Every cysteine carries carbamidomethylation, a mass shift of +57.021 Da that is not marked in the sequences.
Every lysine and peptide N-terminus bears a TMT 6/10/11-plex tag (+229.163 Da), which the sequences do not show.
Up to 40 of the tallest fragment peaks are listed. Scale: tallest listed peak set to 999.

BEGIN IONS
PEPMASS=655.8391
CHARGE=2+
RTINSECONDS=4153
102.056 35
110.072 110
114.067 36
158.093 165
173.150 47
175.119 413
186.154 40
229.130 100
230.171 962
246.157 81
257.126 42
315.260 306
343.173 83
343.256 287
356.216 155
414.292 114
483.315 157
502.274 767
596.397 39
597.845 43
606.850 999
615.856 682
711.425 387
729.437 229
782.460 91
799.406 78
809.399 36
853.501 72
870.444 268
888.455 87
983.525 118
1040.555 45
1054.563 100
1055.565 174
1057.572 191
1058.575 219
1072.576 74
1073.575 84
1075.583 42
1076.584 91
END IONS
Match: IAS[Phospho]LDAANAR - high
Modifications: phosphorylation on S3
Cleavages seen: 5 of 9
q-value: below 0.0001
Source protein: Disabled homolog 2-interacting protein (Dab2ip, Q3UHC7)
Organism: Mus musculus
Observed mass: 1309.664 Da
Fragment ions:
ion	m/z
y1	175.119
y2	246.157
y5	502.274
b1	343.256
b2	414.292
b5	809.399
y1-NH3	158.093
y2-NH3	229.130
y3-NH3	343.173
y8-H3PO4	799.406
y9-H3PO4	870.444
b3-H3PO4	483.315
b4-H3PO4	596.397
b5-H3PO4	711.425
b6-H3PO4	782.460
b7-H3PO4	853.501
a1	315.260
parent-H3PO4++	606.850
internal AAN	257.126
whole tag	230.171

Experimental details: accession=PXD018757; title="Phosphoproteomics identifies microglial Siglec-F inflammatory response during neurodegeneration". The sample material stems from Mus musculus. Recorded for this sample: method: TMT labelled, phosphopeptide enrichment, LC-MS/MS. Proteins were subjected to digestion with trypsin. Note that fragmentation was by HCD.